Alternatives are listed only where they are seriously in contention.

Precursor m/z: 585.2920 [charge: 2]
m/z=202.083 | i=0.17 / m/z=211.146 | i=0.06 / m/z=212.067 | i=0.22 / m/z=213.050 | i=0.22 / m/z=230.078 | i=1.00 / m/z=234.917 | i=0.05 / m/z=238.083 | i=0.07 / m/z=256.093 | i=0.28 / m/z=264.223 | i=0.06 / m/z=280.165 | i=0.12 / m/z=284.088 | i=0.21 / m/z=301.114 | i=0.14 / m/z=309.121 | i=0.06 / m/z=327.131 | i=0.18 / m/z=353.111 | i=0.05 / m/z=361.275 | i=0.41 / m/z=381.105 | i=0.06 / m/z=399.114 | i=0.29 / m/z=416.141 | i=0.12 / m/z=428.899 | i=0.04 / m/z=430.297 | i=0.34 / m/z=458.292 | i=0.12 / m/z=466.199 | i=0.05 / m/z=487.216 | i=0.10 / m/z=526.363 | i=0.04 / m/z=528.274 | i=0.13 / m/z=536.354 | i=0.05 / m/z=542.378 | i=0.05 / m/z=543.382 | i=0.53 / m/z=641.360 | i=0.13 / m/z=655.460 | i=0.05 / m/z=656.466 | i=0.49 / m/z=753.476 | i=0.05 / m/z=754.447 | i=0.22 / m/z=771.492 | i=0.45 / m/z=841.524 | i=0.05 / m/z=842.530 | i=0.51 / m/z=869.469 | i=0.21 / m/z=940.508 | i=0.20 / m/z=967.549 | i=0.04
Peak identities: 264.223 [y2], 361.275 [y3], 528.274 [y4], 641.360 [y5], 754.447 [y6], 869.469 [y7], 940.508 [y8], 230.078 [b2], 301.114 [b3], 416.141 [b4], 430.297 [y4-H3PO4], 543.382 [y5-H3PO4], 656.466 [y6-H3PO4], 771.492 [y7-H3PO4], 842.530 [y8-H3PO4], 212.067 [b2-H2O], 213.050 [b2-NH3], 284.088 [b3-NH3], 399.114 [b4-NH3], 202.083 [a2], 211.146 [internal-PL]
First choice: DNADLLS[+79.9663]PLK[+4.0251]
Probability: 99%
Competing matches: none
Mods: phosphorylation on S7 and a SILAC label on K10
Formula: C47H77[2H]4N12O20P
Bonds covered: 7 of 9
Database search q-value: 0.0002
Protein's organism: Homo sapiens
Order taken from the database: D1-N2, L9-K10

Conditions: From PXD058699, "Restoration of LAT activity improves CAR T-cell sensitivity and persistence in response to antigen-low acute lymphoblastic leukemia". Taxon: Homo sapiens. Conditions of this sample: strain: Jurkat (CD22BBz CAR clone) co-incubated with NALM6; material: cells; time: 15 min co-incubation; extract: phosphopeptides (TiO2 and Fe-NTA enrichment); fraction: high pH fraction 11. Digestion enzyme: trypsin. Acquisition details: instrument Q Exactive HF-X, fragmentation HCD.